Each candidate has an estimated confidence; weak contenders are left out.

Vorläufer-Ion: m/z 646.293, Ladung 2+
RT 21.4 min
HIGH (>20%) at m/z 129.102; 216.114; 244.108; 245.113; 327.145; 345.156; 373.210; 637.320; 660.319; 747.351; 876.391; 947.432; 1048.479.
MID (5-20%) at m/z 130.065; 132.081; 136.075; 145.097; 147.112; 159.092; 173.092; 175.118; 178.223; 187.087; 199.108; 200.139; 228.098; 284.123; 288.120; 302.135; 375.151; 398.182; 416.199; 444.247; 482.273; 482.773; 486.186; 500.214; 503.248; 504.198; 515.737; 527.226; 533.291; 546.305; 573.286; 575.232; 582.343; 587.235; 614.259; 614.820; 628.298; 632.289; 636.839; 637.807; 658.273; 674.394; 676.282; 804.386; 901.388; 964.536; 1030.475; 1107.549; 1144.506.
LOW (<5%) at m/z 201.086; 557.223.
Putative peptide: GWTAESSEAKPE
Match probability: 0.99
PTMs: none; Formula: C55H82N14O22; Theoretical neutral mass: 1290.5728 Da; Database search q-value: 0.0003; Order not fixed by the main ion series: G1-W2, P11-E12
Annotated peaks: 245.11 y2 | 244.11 b2 | 747.35 y7 | 947.43 y9 | 1048.48 y10 | 876.39 y8 | 216.11 a2 | 327.15 b3-H2O | 345.16 b3 | 660.32 y6 | 373.21 y3 | 398.18 b4-H2O | 375.15 int. AESS | 173.09 int. TA | 200.14 int. AK | 444.25 y4 | 573.29 y5 | 527.23 b5-H2O | 288.12 int. AES | 145.10 int. TA-CO | 416.20 b4 | 159.09 W immonium | 302.14 int. TAE | 614.26 b6-H2O | 284.12 int. TAE-H2O | 201.09 int. AE

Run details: The sample: run type: standard; material: synthetic tryptic peptide pool. The peptide ions were fragmented by HCD; the mass spectrometer was Orbitrap Fusion ETD. The sample consists of synthetic peptides.